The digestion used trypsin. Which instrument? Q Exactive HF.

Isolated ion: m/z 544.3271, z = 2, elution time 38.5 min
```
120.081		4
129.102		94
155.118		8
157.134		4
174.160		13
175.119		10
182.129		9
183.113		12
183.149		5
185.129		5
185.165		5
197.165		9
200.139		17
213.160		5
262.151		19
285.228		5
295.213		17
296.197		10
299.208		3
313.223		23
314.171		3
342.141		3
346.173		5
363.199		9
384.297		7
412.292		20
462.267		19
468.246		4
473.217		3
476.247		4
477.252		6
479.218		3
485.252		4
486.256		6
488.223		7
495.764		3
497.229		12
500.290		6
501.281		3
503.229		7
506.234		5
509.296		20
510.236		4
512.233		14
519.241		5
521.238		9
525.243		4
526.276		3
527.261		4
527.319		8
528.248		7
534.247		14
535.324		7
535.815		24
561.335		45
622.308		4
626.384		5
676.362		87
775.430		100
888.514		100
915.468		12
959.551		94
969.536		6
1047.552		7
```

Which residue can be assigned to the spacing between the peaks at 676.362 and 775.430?
They sit 99.068 apart, and that matches valine (V) (residue mass 99.068).

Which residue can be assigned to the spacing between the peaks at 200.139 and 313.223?
The peaks are 113.084 apart, matching leucine or isoleucine (L/I) with residue mass 113.084.

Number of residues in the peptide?
The peptide has 10 residues.

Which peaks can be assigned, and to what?
157.134 (AI-CO internal), 175.119 (y1), 182.129 (b2-H2O), 183.113 (b2-NH3), 185.129 (AI internal), 185.165 (IV-CO internal), 200.139 (b2), 213.160 (IV internal), 262.151 (y2), 285.228 (a3), 295.213 (b3-H2O), 296.197 (b3-NH3), 313.223 (b3), 314.171 (VDV internal), 346.173 (y3-NH3), 363.199 (y3), 384.297 (a4), 412.292 (b4), 462.267 (y4), 527.319 (b5), 535.324 (precursor-H2O 2+), 535.815 (precursor-NH3 2+), 561.335 (y5), 626.384 (b6), 676.362 (y6), 775.430 (y7), 888.514 (y8), 959.551 (y9)

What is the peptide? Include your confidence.
KAIVDVVTSR (confidence 99%)

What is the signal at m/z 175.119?
The peak at m/z 175.119 is the ion y1, which here means the last residue (R), charge 1+.

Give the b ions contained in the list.
b2, b3, b4, b5 and b6.

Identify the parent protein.
Class II fructose-1,6-bisphosphate aldolase (fba, A0A241RNR8, Lactiplantibacillus pentosus), residues 268 to 277; the same sequence is also encoded elsewhere (other genes: 2).